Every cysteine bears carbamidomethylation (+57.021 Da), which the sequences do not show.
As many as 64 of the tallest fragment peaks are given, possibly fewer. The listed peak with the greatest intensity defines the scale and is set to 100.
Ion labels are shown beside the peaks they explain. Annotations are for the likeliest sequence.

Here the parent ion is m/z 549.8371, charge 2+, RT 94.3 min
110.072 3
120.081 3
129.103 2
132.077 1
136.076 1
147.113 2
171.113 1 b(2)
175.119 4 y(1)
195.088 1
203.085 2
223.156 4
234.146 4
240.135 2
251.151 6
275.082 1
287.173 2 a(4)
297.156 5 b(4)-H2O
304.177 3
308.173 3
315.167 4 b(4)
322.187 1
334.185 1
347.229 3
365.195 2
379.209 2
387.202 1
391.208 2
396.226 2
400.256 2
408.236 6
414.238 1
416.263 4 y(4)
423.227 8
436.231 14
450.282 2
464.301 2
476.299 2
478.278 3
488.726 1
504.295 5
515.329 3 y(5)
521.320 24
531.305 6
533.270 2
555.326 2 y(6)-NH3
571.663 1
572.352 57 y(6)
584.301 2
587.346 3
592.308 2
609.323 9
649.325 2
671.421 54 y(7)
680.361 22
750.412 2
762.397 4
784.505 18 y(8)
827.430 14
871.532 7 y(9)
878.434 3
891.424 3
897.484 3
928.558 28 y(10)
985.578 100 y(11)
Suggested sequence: IGGSLVGVGLAR
Confidence: near certain
Lower-ranked matches: none close
Modifications: none; Calculated monoisotopic mass: 1097.6557 Da; Matched intensity: 59%; Cleavages seen: 9 of 11; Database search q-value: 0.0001; Precursor neutral mass: 1097.660 Da

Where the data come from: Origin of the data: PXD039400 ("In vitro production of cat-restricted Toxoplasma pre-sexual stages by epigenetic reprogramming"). The study's record names Homo sapiens and Toxoplasma gondii RH. Sample details: strain: RH AP2XII-1 mAID / AP2XI-2 mAID; material: infected human foreskin fibroblast cells; genotype: AP2XII-1 and AP2XI-2 conditional double knockdown (auxin-inducible degron); treatment: indole-3-acetic acid (AP2 depletion); time: 48 h; medium: DMEM with 10% fetal bovine serum. Proteins were proteolysed with trypsin. Spectra from Q Exactive HF.